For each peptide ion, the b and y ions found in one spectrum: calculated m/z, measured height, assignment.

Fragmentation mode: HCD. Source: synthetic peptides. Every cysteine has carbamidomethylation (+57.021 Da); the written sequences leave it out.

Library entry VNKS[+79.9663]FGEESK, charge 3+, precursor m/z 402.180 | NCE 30
{147.113, 38%} y1+
{214.119, 5%} b2+
{234.145, 100%} y2+
{363.187, 25%} y3+
{492.230, 18%} y4+
{549.251, 50%} y5+
{553.232, 22%} y9++
{696.320, 57%} y6+
{863.318, 15%} y7+

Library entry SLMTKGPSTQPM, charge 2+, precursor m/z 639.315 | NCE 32
{150.058, 3%} y1+
{201.123, 12%} b2+
{247.111, 100%} y2+
{332.164, 3%} b3+
{433.212, 4%} b4+
{618.328, 3%} b6+
{717.324, 2%} y7+
{802.413, 2%} b8+
{845.419, 3%} y8+
{903.460, 2%} b9+
{946.466, 7%} y9+
{1031.519, 13%} b10+
{1077.507, 7%} y10+

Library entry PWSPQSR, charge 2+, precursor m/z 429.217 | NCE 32
{175.119, 13%} y1+
{244.135, 4%} y4++
{262.151, 3%} y2+
{284.139, 26%} b2+
{371.171, 6%} b3+
{390.210, 2%} y3+
{487.262, 40%} y4+
{574.294, 100%} y5+
{760.374, 59%} y6+

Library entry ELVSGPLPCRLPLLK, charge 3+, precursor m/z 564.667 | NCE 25
{147.113, 3%} y1+
{243.134, 13%} b2+
{260.197, 1%} y2+
{342.202, 2%} b3+
{470.334, 1%} y4+
{498.805, 10%} y8++
{555.347, 2%} y9++
{603.873, 21%} y10++
{632.384, 38%} y11++
{675.900, 100%} y12++
{725.434, 38%} y13++
{996.602, 2%} y8+

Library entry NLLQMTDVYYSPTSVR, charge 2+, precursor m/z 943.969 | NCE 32
{175.119, 16%} y1+
{228.134, 80%} b2+
{274.187, 4%} y2+
{341.218, 75%} b3+
{361.219, 5%} y3+
{462.267, 2%} y4+
{469.277, 15%} b4+
{559.320, 45%} y5+
{600.317, 9%} b5+
{646.352, 64%} y6+
{701.365, 4%} b6+
{809.415, 61%} y7+
{816.392, 4%} b7+
{915.460, 3%} b8+
{972.479, 100%} y8+
{1071.547, 52%} y9+
{1078.524, 2%} b9+
{1186.574, 52%} y10+
{1287.622, 79%} y11+
{1418.662, 78%} y12+
{1546.721, 45%} y13+
{1659.805, 13%} y14+

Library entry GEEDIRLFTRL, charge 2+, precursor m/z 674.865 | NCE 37
{132.102, 2%} y1+
{187.071, 29%} b2+
{288.203, 2%} y2+
{316.114, 4%} b3+
{389.251, 4%} y3+
{403.256, 89%} y6++
{431.141, 11%} b4+
{459.798, 100%} y7++
{517.311, 7%} y8++
{536.319, 22%} y4+
{581.833, 13%} y9++
{609.317, 13%} b10++
{649.403, 24%} y5+
{700.326, 9%} b6+
{813.410, 4%} b7+
{960.479, 7%} b8+
{1061.526, 4%} b9+

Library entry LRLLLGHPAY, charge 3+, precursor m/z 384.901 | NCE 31
{182.081, 28%} y1+
{253.118, 9%} y2+
{270.192, 72%} b2+
{350.171, 97%} y3+
{383.277, 94%} b3+
{402.266, 33%} b7++
{450.793, 6%} b8++
{486.311, 6%} b9++
{487.230, 6%} y4+
{496.361, 100%} b4+
{544.251, 29%} y5+
{657.336, 24%} y6+
{666.466, 32%} b6+
{803.525, 28%} b7+